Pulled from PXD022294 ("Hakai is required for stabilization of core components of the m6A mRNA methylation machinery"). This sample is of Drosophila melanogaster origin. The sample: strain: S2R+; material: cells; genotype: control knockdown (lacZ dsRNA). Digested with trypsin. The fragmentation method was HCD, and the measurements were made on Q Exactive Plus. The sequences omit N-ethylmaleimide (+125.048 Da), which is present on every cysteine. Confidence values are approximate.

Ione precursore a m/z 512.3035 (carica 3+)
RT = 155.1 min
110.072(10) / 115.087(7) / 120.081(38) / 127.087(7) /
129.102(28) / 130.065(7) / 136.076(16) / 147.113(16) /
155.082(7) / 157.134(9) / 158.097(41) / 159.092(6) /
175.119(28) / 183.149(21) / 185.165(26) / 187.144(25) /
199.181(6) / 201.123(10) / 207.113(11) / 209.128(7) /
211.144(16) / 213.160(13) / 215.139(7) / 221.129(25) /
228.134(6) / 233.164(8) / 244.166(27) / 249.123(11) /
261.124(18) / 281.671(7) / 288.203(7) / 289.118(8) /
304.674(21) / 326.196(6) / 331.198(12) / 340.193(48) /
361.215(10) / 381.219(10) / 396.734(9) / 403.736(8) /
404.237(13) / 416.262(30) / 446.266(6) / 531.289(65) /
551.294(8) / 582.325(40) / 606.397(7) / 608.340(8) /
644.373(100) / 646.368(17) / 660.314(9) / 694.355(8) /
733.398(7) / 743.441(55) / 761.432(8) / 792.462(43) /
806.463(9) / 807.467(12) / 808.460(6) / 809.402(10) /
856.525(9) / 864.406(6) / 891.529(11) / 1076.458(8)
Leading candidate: (+26)-AGKIDAPLVLDQLR [75%]
Labelled peaks: y1 175.119; y2 288.203; y3 416.262; y4 531.289; y5 644.373; y6 743.441; y7 856.525; b2 155.082; b6 582.325; b7 2+ 340.193; b8 792.462; b8 2+ 396.734; b9 891.529; b9 2+ 446.266; a2 127.087; internal-PL-CO 183.149; internal-LV-CO 185.165; internal-PL 211.144; internal-LV 213.160